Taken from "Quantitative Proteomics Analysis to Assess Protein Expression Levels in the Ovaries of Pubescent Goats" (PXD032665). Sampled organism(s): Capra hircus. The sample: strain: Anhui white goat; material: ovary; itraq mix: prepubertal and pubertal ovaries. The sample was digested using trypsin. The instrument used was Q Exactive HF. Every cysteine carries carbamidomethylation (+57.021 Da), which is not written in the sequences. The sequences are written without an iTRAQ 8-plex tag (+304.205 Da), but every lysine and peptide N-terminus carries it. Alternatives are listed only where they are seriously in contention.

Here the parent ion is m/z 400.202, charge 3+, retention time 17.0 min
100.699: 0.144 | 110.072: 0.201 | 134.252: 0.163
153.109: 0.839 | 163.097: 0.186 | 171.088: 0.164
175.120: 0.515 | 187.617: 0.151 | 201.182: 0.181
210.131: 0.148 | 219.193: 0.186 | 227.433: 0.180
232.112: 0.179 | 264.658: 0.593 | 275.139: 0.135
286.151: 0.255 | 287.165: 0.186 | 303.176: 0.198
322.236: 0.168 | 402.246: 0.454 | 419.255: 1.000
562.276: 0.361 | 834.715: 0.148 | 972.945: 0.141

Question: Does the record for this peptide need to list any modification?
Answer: Yes, oxidation on M2.

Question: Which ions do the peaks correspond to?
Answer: y1 +R = 175.120; y2 +Q = 303.176; y3 +V = 402.246; y4 +C = 562.276; b1 +N = 419.255; y2-17 = 286.151

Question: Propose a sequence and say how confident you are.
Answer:
#1 NM[Oxidation]ACVQR, high, 99%